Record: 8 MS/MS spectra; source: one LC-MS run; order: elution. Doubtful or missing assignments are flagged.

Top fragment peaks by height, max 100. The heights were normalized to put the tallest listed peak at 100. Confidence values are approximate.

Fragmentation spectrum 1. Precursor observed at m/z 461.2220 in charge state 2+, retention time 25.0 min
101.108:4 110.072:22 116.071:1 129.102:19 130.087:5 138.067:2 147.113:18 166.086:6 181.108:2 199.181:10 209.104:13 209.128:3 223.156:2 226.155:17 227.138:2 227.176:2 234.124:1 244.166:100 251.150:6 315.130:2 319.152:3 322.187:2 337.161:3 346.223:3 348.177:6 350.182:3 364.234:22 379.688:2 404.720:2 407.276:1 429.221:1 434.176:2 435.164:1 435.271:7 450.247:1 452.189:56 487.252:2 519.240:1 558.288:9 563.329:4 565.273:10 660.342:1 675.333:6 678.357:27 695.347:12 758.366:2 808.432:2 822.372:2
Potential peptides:
  VM(ox)GVNEEK [leaning, 80%]
Measured neutral mass: 920.429 Da
Assignments: 129.10 -> y1-18, 147.11 -> y1, 675.33 -> y6, 130.09 -> y1-17, 101.11 -> Imm-K, 822.37 -> y7, 758.37 -> y7-64, 429.22 -> precursor-64(2+), 519.24 -> y4

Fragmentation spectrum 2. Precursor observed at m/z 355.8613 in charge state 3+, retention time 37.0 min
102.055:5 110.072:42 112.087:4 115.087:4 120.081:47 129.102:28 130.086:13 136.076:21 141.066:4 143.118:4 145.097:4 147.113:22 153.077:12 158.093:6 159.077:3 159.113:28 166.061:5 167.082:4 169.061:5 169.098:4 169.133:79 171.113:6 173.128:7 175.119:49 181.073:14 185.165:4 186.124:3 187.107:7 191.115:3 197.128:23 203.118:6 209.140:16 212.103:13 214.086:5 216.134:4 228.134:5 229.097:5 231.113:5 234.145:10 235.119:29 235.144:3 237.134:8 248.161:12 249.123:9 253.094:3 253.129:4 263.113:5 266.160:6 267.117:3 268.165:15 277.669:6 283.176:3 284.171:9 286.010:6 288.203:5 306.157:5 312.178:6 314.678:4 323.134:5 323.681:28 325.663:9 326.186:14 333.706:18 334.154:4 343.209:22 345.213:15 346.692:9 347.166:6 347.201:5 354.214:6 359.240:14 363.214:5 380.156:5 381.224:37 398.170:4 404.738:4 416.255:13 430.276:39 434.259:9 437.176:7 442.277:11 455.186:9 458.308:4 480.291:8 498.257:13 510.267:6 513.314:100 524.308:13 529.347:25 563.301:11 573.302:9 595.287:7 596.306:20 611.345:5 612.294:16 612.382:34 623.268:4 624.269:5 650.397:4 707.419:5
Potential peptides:
  EGATGGLVPHK [fairly confident, 90%]
From protein: Glucose-6-phosphate isomerase (PGI1, P83780) | Species: Candida albicans | Measured neutral mass: 1064.562 Da
Assignments: 110.07 -> Imm-H, 381.22 -> y3, 129.10 -> y1-18, 147.11 -> y1, 130.09 -> y1-17, 284.17 -> y2, 455.19 -> b6-18, 480.29 -> y4, 354.21 -> y7(2+), 266.16 -> y2-18, 707.42 -> y7, 169.06 -> b2-18, 102.06 -> a1, 363.21 -> y3-18, 404.74 -> y8(2+), 650.40 -> y6, 398.17 -> b5-18, 191.12 -> y3(2+), 159.08 -> a2

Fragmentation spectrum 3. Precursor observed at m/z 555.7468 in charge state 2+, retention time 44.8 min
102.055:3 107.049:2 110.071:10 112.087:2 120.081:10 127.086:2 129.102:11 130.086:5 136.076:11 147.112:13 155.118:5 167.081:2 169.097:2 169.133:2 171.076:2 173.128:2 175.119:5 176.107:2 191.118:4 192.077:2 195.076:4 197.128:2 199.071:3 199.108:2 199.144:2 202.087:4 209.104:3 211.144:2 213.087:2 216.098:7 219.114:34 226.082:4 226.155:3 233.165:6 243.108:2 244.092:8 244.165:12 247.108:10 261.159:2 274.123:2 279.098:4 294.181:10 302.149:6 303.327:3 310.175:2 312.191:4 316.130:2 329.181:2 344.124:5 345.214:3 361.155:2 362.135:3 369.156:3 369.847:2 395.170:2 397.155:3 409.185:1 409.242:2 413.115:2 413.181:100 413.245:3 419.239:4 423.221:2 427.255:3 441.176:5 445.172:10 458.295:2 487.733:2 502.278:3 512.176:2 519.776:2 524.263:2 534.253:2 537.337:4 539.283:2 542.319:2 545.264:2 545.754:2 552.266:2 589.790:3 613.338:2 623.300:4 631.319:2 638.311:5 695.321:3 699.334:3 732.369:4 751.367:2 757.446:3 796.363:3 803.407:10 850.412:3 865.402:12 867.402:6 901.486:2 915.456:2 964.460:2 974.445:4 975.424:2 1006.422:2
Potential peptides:
  NEATEM(ox)PFR [tentative, 60%]
Measured neutral mass: 1109.479 Da
Assignments: 803.41 -> y7-64, 120.08 -> Imm-F, 244.09 -> b2, 216.10 -> a2, 867.40 -> y7, 175.12 -> y1, 226.08 -> b2-18, 732.37 -> y6-64, 419.24 -> y3, 102.06 -> Imm-E, 796.36 -> y6, 502.28 -> y4-64, 695.32 -> y5, 631.32 -> y5-64, 112.09 -> Imm-R-17

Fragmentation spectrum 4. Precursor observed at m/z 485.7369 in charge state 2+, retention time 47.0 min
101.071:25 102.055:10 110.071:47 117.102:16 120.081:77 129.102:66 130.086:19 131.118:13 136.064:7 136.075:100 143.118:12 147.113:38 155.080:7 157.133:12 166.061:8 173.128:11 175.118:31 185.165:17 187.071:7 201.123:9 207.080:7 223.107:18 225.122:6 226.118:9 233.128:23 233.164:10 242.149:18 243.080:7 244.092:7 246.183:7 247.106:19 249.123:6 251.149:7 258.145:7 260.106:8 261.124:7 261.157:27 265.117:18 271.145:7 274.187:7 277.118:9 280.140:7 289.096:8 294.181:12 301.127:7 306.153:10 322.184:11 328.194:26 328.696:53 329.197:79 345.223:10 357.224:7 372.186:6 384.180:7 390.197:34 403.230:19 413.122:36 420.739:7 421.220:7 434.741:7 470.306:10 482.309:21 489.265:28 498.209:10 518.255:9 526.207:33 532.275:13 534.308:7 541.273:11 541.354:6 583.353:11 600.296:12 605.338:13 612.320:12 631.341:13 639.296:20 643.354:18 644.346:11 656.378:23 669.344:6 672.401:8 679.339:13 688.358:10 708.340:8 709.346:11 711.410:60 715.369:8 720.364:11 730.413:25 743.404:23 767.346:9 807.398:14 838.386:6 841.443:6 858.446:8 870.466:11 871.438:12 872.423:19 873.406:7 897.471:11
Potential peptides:
  YSDAIVM(ox)R [fairly confident, 90%]
Measured neutral mass: 969.459 Da
Assignments: 136.08 -> Imm-Y, 175.12 -> y1, 743.40 -> y7-64, 223.11 -> a2, 807.40 -> y7, 605.34 -> y5, 720.36 -> y6, 470.31 -> y4-64, 421.22 -> y3, 534.31 -> y4, 357.22 -> y3-64

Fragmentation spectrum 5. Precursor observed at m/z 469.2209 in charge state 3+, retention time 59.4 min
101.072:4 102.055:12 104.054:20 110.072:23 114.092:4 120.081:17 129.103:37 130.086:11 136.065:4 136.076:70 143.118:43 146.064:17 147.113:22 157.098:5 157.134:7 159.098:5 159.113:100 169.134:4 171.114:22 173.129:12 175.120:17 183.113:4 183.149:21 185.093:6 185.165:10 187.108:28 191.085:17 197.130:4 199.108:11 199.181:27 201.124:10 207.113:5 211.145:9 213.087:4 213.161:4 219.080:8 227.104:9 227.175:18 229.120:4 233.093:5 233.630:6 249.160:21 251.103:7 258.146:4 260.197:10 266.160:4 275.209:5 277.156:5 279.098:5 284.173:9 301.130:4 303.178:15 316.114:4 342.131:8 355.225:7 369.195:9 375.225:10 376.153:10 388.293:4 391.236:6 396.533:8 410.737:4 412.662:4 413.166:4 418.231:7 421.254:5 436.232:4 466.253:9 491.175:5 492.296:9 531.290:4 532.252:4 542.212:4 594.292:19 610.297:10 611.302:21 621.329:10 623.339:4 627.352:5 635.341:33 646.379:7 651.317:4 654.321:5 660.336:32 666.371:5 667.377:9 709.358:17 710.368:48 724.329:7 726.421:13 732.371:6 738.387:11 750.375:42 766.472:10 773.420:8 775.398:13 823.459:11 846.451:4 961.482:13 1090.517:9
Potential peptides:
  MSPEDAEEELKK [fairly confident, 90%]
Measured neutral mass: 1404.641 Da
Assignments: 129.10 -> y1-18, 147.11 -> y1, 104.05 -> Imm-M, 594.29 -> y10(2+), 191.09 -> a2, 961.48 -> y8, 102.06 -> Imm-E, 130.09 -> y1-17, 1090.52 -> y9, 219.08 -> b2, 396.53 -> y10(3+), 646.38 -> y5, 275.21 -> y2, 388.29 -> y3, 846.45 -> y7

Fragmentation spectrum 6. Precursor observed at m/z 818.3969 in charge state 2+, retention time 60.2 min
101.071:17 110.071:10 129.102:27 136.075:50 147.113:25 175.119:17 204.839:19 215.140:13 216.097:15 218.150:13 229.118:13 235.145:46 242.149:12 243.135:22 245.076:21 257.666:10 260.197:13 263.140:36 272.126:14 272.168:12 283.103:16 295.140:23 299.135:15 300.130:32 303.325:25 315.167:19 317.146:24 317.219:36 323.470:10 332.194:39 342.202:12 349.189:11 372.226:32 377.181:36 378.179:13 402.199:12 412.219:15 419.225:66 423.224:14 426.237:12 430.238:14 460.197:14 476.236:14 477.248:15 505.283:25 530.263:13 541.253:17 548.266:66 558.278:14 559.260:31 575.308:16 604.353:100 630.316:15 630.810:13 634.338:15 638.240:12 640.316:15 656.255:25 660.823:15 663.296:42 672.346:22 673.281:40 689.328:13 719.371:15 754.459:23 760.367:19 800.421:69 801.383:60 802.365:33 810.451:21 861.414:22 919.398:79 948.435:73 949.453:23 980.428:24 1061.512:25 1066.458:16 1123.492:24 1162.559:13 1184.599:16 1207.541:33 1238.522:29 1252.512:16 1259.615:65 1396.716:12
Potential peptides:
  YVNPTLSTASNESPR [fairly confident, 90%]
Measured neutral mass: 1634.779 Da
Assignments: 948.44 -> y9, 1259.62 -> y12, 136.08 -> Imm-Y, 235.15 -> a2, 377.18 -> b3, 263.14 -> b2, 1061.51 -> y10, 861.41 -> y8, 760.37 -> y7, 175.12 -> y1, 630.32 -> y12(2+), 412.22 -> VNPT internal, 689.33 -> y6, 1162.56 -> y11, 426.24 -> NPTL internal, 272.17 -> y2, 349.19 -> a3

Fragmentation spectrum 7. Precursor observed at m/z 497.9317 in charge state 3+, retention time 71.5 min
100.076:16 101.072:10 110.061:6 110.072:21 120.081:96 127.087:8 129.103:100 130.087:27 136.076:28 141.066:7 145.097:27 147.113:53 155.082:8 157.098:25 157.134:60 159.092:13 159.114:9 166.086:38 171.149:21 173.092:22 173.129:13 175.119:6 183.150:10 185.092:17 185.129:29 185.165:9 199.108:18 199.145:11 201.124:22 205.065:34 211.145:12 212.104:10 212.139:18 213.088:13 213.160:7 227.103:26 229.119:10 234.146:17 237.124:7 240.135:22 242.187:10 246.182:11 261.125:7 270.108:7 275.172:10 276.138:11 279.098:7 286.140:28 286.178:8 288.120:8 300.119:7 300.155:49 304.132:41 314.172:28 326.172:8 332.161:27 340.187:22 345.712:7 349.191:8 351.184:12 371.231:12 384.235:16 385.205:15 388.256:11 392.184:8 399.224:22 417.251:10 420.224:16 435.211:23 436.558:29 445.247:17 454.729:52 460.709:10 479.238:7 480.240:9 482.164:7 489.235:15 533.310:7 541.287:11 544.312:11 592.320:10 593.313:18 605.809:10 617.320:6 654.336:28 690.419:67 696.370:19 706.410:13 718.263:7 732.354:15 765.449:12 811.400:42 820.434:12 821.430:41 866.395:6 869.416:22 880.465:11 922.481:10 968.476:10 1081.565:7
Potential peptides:
  ALPELVHDNDLGAK [confident, 99%]
From protein: Phosphoribosylformylglycinamidine synthase (ADE6, Q59MZ5) | Species: Candida albicans | Measured neutral mass: 1490.773 Da
Assignments: 129.10 -> y1-18, 157.13 -> a2, 147.11 -> y1, 185.13 -> b2, 436.56 -> y12(3+), 654.34 -> y12(2+), 286.14 -> DLG internal, 130.09 -> y1-17, 435.21 -> y8(2+), 201.12 -> y2-17, 869.42 -> y8, 340.19 -> LPE internal, 110.07 -> Imm-H, 732.35 -> y7, 371.23 -> y4-17, 388.26 -> y4, 541.29 -> y10(2+), 275.17 -> y3, 968.48 -> y9, 605.81 -> y11(2+), 1081.57 -> y10, 482.16 -> HDND internal

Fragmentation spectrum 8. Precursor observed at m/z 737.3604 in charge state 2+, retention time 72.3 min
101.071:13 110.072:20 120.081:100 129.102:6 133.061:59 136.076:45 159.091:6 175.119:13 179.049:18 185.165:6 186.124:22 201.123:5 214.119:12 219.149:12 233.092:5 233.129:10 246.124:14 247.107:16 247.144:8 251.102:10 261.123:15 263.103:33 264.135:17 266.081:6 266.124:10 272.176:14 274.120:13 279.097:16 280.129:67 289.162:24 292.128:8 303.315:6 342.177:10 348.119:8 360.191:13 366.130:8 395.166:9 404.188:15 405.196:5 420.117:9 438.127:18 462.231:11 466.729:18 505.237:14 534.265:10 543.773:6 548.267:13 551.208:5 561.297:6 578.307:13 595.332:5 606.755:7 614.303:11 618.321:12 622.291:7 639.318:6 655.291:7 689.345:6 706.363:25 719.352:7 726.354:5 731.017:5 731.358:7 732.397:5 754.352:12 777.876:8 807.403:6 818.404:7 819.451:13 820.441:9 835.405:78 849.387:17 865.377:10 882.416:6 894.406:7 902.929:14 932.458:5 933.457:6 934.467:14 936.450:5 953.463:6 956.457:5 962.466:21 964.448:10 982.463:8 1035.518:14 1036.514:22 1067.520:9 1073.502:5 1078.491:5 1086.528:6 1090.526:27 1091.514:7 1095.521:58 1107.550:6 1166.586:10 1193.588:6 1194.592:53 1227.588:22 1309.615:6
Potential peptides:
  NVQVHQEPYVFN [confident, 99%]
Measured neutral mass: 1472.706 Da
Assignments: 120.08 -> Imm-F, 835.41 -> b7, 280.13 -> y2, 133.06 -> y1, 1095.52 -> b9, 1194.59 -> b10, 136.08 -> Imm-Y, 263.10 -> y2-17, 706.36 -> b6, 186.12 -> a2, 110.07 -> Imm-H, 466.73 -> b8(2+), 261.12 -> PY internal, 101.07 -> Imm-Q, 548.27 -> b9(2+), 360.19 -> PYV internal, 578.31 -> b5, 214.12 -> b2, 219.15 -> VF-28 internal, 266.12 -> HQ internal, 233.13 -> PY-28 internal, 342.18 -> b3, 1067.52 -> a9, 395.17 -> HQE internal, 247.14 -> VF internal, 622.29 -> y5-17, 933.46 -> b8 13C, 639.32 -> y5, 932.46 -> b8, 1078.49 -> b9-17

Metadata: Digestion protease: trypsin. Acquired with HCD fragmentation.